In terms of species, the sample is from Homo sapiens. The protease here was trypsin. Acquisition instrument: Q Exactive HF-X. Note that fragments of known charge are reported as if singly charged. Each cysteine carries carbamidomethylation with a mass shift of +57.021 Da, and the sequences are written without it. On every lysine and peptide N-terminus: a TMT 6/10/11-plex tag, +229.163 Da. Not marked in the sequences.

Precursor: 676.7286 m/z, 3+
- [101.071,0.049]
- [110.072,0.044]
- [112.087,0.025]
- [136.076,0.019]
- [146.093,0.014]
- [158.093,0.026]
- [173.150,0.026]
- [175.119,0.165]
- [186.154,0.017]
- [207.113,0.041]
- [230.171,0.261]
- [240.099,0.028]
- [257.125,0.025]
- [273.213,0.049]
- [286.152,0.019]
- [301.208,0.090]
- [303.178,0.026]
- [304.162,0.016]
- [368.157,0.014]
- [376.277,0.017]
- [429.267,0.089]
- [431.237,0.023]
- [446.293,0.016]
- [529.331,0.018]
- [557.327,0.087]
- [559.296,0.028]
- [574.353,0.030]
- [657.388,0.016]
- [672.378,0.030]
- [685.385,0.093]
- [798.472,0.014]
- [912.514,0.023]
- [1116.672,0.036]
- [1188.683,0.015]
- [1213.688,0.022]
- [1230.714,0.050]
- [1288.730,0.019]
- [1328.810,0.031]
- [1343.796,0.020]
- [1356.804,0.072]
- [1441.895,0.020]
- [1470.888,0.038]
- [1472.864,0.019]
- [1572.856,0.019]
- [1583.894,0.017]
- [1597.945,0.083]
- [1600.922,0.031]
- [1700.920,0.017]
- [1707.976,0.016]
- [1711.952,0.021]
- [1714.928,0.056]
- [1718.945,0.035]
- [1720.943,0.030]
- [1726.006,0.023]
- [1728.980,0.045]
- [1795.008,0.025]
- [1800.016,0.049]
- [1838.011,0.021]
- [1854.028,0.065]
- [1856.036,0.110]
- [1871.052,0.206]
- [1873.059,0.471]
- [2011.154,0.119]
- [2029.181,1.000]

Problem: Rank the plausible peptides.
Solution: AQQQLNSKLQQQR
ID confidence: 0.99
Alternative assignments: none in contention

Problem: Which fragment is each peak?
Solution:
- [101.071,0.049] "immonium Q"
- [110.072,0.044] "none"
- [112.087,0.025] "immonium R-NH3"
- [136.076,0.019] "none"
- [146.093,0.014] "none"
- [158.093,0.026] "y1-NH3"
- [173.150,0.026] "none"
- [175.119,0.165] "y1"
- [186.154,0.017] "none"
- [207.113,0.041] "none"
- [230.171,0.261] "cleaved tag"
- [240.099,0.028] "none"
- [257.125,0.025] "none"
- [273.213,0.049] "a1"
- [286.152,0.019] "y2-NH3"
- [301.208,0.090] "b1"
- [303.178,0.026] "y2"
- [304.162,0.016] "none"
- [368.157,0.014] "none"
- [376.277,0.017] "none"
- [429.267,0.089] "b2"
- [431.237,0.023] "y3"
- [446.293,0.016] "none"
- [529.331,0.018] "a3"
- [557.327,0.087] "b3"
- [559.296,0.028] "y4"
- [574.353,0.030] "none"
- [657.388,0.016] "a4"
- [672.378,0.030] "y5"
- [685.385,0.093] "b4"
- [798.472,0.014] "b5"
- [912.514,0.023] "b6"
- [1116.672,0.036] "y7"
- [1188.683,0.015] "none"
- [1213.688,0.022] "y8-NH3"
- [1230.714,0.050] "y8"
- [1288.730,0.019] "none"
- [1328.810,0.031] "a8"
- [1343.796,0.020] "y9"
- [1356.804,0.072] "b8"
- [1441.895,0.020] "none"
- [1470.888,0.038] "none"
- [1472.864,0.019] "none"
- [1572.856,0.019] "none"
- [1583.894,0.017] "none"
- [1597.945,0.083] "b10"
- [1600.922,0.031] "none"
- [1700.920,0.017] "none"
- [1707.976,0.016] "none"
- [1711.952,0.021] "none"
- [1714.928,0.056] "none"
- [1718.945,0.035] "none"
- [1720.943,0.030] "none"
- [1726.006,0.023] "b11"
- [1728.980,0.045] "none"
- [1795.008,0.025] "none"
- [1800.016,0.049] "none"
- [1838.011,0.021] "none"
- [1854.028,0.065] "none"
- [1856.036,0.110] "none"
- [1871.052,0.206] "none"
- [1873.059,0.471] "none"
- [2011.154,0.119] "none"
- [2029.181,1.000] "none"

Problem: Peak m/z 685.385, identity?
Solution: The ion b4 gives the peak at m/z 685.385; it corresponds to the first 4 residues (AQQQ), charge 1+.

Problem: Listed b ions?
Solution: b1, b2, b3, b4, b5, b6, b8, b10 and b11.

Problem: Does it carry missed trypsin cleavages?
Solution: 1, located after K8.